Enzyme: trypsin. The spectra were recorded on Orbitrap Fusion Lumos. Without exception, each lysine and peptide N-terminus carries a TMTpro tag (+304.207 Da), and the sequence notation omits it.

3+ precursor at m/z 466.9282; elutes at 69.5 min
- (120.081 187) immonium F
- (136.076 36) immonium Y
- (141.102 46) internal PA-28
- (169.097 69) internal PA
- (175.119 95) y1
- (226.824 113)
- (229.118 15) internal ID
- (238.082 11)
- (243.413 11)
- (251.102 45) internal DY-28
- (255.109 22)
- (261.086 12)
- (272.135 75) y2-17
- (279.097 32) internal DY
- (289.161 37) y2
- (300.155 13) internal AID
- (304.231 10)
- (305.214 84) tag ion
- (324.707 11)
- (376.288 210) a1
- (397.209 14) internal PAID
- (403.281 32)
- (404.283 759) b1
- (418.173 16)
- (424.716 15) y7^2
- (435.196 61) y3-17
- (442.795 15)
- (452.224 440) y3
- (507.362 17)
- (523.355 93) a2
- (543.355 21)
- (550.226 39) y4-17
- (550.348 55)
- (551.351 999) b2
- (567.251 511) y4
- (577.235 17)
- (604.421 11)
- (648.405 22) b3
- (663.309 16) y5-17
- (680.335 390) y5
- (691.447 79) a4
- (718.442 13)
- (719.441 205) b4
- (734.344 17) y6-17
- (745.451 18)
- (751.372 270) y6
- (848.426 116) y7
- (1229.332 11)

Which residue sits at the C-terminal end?
It is arginine (R).

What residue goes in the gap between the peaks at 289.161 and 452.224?
The two peaks differ by 163.063; this matches tyrosine (Y), residue mass 163.063.

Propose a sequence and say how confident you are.
  VFPAIDYNR | 0.99